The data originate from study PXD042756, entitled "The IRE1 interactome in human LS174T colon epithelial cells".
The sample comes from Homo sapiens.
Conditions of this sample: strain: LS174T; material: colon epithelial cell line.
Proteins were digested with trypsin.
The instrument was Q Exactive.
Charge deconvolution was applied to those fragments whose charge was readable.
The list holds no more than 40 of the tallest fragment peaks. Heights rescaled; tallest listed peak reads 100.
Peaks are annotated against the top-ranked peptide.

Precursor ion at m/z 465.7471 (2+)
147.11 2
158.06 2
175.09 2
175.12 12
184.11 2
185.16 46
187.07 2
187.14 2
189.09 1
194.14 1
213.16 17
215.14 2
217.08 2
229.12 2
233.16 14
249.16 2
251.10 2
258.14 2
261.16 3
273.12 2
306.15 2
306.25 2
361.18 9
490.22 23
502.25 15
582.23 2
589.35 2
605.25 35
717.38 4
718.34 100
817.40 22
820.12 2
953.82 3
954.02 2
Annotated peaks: 175.12 y1 +R, 361.18 y3 +AD, 490.22 y4 +E, 605.25 y5 +D, 718.34 y6 +L, 817.40 y7 +V, 213.16 b2 +LV, 273.12 y2-NH3, 185.16 a2, 187.07 int(AD), 229.12 int(LD)
Candidate: LVLDEADR [almost certain, 99%]
Monoisotopic mass: 929.4818 Da | Observed mass: 929.480 Da | Termini: one end was not made by the enzyme